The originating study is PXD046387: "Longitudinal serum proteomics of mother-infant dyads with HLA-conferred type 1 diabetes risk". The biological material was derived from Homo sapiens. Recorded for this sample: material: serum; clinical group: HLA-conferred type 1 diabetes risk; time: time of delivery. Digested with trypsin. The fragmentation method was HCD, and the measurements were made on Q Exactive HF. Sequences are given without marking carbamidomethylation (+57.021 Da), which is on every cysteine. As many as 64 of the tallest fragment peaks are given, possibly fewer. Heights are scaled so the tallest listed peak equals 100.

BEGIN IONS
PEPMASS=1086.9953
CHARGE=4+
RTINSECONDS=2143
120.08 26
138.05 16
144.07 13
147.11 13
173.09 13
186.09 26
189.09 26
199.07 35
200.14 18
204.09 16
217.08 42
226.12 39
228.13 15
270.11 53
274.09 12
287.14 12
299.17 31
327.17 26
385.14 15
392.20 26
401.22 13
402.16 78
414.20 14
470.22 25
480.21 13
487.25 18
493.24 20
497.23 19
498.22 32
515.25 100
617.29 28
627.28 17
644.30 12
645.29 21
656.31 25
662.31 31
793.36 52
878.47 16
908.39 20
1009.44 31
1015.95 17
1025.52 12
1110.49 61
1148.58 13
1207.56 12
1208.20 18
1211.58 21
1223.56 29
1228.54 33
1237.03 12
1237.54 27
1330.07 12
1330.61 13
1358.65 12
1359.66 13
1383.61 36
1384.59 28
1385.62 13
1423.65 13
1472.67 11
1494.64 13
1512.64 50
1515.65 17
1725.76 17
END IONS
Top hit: DTANLFPQTSLTLHM(ox)WPDTEGTFNVECLTTDHYTGGMK (confidence 98%)
Monoisotopic mass: 4343.9450 Da
Precursor mass error: +1.6 ppm
Share of listed intensity explained: 77%
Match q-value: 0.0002
Protein: Ceruloplasmin (CP, P00450)
Measured neutral mass: 4343.952 Da
Peak annotations: 147.11 [y1 +K], 392.20 [y4 +GGM], 493.24 [y5 +T], 656.31 [y6 +Y], 793.36 [y7 +H], 908.39 [y8 +D], 1009.44 [y9 +T], 1110.49 [y10 +T], 1223.56 [y11 +L], 1383.61 [y12 +C], 1512.64 [y13 +E], 1725.76 [y15 +NV], 1015.95 [y18++ +GTF], 1237.03 [y22++], 1330.07 [y23++ +W], 1228.54 [y32+++], 217.08 [b2 +DT], 402.16 [b4 +AN], 515.25 [b5 +L], 662.31 [b6 +F], 1494.64 [y13-H2O], 199.07 [b2-H2O], 270.11 [b3-H2O], 385.14 [b4-NH3], 497.23 [b5-H2O], 498.22 [b5-NH3], 644.30 [b6-H2O], 645.29 [b6-NH3], 1472.67 [b26-H2O++], 189.09 [a2], 487.25 [a5], 173.09 [TA internal], 186.09 [AN internal], 200.14 [NL-CO internal], 226.12 [PQ internal], 228.13 [NL internal], 287.14 [TAN internal], 299.17 [ANL internal], 327.17 [PQT internal], 414.20 [PQTS internal], 120.08 [imm F], 1237.54 [y22++ M+1]